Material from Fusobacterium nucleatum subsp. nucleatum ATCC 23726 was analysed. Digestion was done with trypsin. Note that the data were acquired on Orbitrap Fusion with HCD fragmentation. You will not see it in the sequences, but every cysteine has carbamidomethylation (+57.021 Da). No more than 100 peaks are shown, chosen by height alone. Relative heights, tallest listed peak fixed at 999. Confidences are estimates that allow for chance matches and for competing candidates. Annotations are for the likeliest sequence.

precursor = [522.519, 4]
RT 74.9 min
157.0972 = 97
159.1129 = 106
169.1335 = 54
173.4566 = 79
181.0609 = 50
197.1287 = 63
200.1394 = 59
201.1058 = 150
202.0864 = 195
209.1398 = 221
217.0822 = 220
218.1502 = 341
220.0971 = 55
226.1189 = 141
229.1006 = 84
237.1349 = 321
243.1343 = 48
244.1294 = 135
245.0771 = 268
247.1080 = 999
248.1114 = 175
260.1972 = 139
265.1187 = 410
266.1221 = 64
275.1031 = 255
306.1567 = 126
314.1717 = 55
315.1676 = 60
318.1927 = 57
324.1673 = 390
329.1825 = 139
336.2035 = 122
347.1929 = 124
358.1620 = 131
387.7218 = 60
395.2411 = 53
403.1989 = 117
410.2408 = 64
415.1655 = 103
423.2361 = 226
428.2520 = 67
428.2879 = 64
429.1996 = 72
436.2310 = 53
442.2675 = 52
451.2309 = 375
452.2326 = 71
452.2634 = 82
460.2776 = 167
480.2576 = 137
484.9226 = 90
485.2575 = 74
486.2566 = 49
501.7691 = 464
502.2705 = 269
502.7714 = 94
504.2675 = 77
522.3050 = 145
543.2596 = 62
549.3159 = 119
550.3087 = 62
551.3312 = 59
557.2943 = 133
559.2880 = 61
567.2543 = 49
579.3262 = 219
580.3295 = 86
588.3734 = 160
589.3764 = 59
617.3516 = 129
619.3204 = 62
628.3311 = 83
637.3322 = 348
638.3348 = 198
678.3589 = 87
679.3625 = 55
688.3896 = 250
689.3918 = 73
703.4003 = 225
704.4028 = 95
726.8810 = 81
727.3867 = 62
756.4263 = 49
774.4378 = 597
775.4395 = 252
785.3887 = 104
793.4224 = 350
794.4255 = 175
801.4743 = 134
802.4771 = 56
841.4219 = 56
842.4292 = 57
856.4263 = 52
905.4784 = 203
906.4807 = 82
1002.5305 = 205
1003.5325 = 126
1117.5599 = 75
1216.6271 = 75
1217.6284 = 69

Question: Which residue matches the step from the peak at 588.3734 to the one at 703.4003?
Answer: The peaks are 115.0269 apart, matching aspartate (D) with residue mass 115.0269.

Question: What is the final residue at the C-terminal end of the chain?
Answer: K, that is, lysine.

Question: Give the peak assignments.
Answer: 218.1502: y2 +AK, 347.1929: y3 +E, 460.2776: y4 +I, 588.3734: y5 +K, 703.4003: y6 +D, 774.4378: y7 +A, 387.7218: y7 2+, 905.4784: y8 +M, 1002.5305: y9 +P, 501.7691: y9 2+, 1117.5599: y10 +D, 559.2880: y10 2+, 1216.6271: y11 +V, 726.8810: y13 2+ +HV, 484.9226: y13 3+, 200.1394: y2-H2O, 329.1825: y3-H2O, 442.2675: y4-H2O, 756.4263: y7-H2O, 275.1031: b2-H2O, 265.1187: a2, 226.1189: internal GVS-H2O, 244.1294: internal GVS, 306.1567: internal SVH-H2O, 314.1717: internal VVD, 315.1676: internal ADK, 324.1673: internal SVH, 336.2035: internal VHV, 415.1655: internal DPMA, 423.2361: internal VSVH, 428.2520: internal ADKI, 451.2309: internal HVVD, 486.2566: internal DKIE, 543.2596: internal PMADK, 266.1221: a2 iso1, 452.2326: internal HVVD iso1, 485.2575: y13 3+ iso1, 502.2705: y9 2+ iso1, 502.7714: y9 2+ iso2, 589.3764: y5 iso1, 704.4028: y6 iso1, 727.3867: y13 2+ iso1, 775.4395: y7 iso1, 906.4807: y8 iso1, 1003.5325: y9 iso1, 1217.6284: y11 iso1

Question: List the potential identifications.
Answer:
* EYGVSVHVVDPMADKIEAK - confident

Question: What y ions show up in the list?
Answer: y2, y3, y4, y5, y6, y7, y8, y9, y10, y11 and y13.